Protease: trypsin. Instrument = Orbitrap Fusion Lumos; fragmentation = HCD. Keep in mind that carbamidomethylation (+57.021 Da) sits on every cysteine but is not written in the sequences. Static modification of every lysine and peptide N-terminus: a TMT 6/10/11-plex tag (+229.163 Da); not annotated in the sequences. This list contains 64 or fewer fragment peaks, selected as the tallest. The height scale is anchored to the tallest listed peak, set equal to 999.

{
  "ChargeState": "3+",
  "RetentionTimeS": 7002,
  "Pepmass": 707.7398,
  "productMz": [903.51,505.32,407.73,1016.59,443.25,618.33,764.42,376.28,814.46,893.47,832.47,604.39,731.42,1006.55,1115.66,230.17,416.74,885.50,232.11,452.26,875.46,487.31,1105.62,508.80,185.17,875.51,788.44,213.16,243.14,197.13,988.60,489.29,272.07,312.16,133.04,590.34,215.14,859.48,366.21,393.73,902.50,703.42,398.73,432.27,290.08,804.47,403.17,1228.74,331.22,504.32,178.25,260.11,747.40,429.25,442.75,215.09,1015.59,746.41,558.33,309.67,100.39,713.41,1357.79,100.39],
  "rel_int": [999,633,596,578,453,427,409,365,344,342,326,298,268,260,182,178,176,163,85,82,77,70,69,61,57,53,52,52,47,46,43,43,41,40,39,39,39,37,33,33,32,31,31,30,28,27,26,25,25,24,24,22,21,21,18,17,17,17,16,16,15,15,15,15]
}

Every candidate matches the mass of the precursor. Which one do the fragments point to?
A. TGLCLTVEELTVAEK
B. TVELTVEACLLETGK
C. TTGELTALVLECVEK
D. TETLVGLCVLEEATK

C, which is TTGELTALVLECVEK. Matches (b and y ions) = 3 for A, 2 for B, 18 for C and 2 for D.

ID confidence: high
Peak identities:
376.28 → y1
505.32 → y2
604.39 → y3
764.42 → y4
893.47 → y5
1006.55 → y6
1105.62 → y7
331.22 → b1
432.27 → b2
489.29 → b3
618.33 → b4
731.42 → b5
832.47 → b6
903.51 → b7
1016.59 → b8
1115.66 → b9
1228.74 → b10
1357.79 → b11
487.31 → y2-H2O
746.41 → y4-H2O
747.40 → y4-NH3
875.46 → y5-H2O
713.41 → b5-H2O
814.46 → b6-H2O
885.50 → b7-H2O
590.34 → a4
703.42 → a5
804.47 → a6
875.51 → a7
988.60 → a8
185.17 → internal LV-CO
197.13 → internal LT-H2O
213.16 → internal LV
215.14 → internal LT
232.11 → internal CV-CO
243.14 → internal EL
260.11 → internal CV
272.07 → internal EC-H2O
290.08 → internal EC
403.17 → internal LEC
133.04 → imm C(cam)
230.17 → whole tag